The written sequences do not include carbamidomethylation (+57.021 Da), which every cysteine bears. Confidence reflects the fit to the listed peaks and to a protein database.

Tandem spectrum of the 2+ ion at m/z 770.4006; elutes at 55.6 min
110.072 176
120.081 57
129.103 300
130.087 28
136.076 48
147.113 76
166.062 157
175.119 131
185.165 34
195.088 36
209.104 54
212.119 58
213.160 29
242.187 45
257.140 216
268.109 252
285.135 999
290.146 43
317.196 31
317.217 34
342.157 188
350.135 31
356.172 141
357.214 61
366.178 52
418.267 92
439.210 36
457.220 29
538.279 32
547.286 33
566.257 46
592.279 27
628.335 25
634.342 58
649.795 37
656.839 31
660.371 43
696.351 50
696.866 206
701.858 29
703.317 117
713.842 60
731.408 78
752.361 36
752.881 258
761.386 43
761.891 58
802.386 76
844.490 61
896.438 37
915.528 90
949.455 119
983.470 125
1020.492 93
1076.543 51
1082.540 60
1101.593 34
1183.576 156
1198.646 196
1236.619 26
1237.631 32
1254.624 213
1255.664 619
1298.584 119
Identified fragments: b2 (285.135), y13 (1255.664), a2 (257.140), y14++ (696.866), y12 (1198.646), b3 (342.157), imm. H (110.072), y1 (175.119), y9 (915.528), y7 (731.408), y8 (844.490), p-NH3++ (761.891), imm. F (120.081), y6 (660.371), internal HG (195.088), b4 (439.210), y11 (1101.593), y5 (547.286), y3 (317.196), y13++ (628.335)
ID: FHGPGEALALTEAAR
How sure: 99%
Modified residues: none | Formula: C68H106N20O21 | Monoisotopic mass: 1538.7841 Da | Mass error: +1.6 ppm | Share of listed intensity explained: 49% | Order not fixed by the main ion series: G5-E6, T11-E12

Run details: The material is from Homo sapiens. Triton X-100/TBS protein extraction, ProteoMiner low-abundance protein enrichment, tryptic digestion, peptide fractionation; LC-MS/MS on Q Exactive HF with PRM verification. Sample conditions: material: bladder tissue; method: LC-MS/MS, Q Exactive HF. Peptides were fragmented with HCD.